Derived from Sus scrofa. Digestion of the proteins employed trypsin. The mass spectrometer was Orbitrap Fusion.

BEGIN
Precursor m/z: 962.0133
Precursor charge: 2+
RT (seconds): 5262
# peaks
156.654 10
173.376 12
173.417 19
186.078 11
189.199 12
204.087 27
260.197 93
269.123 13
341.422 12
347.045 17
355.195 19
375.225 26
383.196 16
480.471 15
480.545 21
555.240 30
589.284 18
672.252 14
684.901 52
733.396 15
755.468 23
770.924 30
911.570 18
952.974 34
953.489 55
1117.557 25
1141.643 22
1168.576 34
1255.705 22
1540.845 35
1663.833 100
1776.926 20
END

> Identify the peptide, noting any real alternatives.
[Gln->pyro-Glu]-QATVGDINTERPGILDLK
Confidence: very strong

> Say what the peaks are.
260.197  y(2)
375.225  y(3)
383.196  b(4)
555.240  b(6)
684.901  y(12)^2
733.396  y(13)-H2O^2
755.468  y(7)
770.924  y(14)^2
911.570  y(8)
953.489  p-NH3^2
1141.643  y(10)
1168.576  b(11)
1255.705  y(11)
1540.845  y(14)
1663.833  b(16)
1776.926  b(17)

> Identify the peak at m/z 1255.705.
You are looking at y(11) at m/z 1255.705, which corresponds to the last 11 residues (NTERPGILDLK), charge 1+.